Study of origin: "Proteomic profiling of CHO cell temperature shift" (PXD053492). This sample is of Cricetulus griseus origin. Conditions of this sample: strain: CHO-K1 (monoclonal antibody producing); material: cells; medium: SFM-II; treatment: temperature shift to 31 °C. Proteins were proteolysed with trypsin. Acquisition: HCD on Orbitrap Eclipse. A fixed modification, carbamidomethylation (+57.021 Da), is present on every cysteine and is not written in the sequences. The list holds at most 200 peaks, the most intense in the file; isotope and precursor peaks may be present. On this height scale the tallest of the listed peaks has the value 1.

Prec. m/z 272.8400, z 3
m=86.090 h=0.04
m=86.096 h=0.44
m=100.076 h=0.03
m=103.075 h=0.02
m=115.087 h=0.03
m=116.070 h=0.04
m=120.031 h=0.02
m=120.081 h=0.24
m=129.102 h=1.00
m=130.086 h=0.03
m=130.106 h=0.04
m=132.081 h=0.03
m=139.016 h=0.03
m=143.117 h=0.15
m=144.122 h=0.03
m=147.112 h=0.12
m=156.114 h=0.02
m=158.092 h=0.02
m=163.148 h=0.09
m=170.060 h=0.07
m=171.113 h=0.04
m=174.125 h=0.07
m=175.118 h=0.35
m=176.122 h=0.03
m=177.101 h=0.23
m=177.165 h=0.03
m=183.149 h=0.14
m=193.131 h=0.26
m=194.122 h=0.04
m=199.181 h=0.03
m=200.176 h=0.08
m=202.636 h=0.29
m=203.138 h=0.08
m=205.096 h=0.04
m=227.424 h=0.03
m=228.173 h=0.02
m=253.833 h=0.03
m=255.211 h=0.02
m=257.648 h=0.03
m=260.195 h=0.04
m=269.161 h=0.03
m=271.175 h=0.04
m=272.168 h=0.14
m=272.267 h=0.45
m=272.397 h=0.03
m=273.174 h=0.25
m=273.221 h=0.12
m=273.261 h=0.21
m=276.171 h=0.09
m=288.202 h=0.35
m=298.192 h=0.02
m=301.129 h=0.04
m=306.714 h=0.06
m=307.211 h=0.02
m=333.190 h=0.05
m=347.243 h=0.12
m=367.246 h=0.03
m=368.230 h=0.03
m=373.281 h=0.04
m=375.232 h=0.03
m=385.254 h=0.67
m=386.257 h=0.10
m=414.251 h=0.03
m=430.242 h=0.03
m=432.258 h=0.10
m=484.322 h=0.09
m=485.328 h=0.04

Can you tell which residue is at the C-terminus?
It is arginine (R).

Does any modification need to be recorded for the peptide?
No, none to report.

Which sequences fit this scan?
1) GFKVPLR - 0.98

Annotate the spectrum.
175.12  y1 +R
288.20  y2 +L
385.25  y3 +P
193.13  y3++
484.32  y4 +V
306.71  y5++ +K
253.83  y6+++ +F
205.10  b2 +GF
333.19  b3 +K
432.26  b4 +V
158.09  y1-NH3
271.18  y2-NH3
367.25  y3-H2O
368.23  y3-NH3
414.25  b4-H2O
177.10  a2
276.17  internal FK
86.10  Imm-L/I
120.08  Imm-F
176.12  y1 isotope
386.26  y3 isotope
485.33  y4 isotope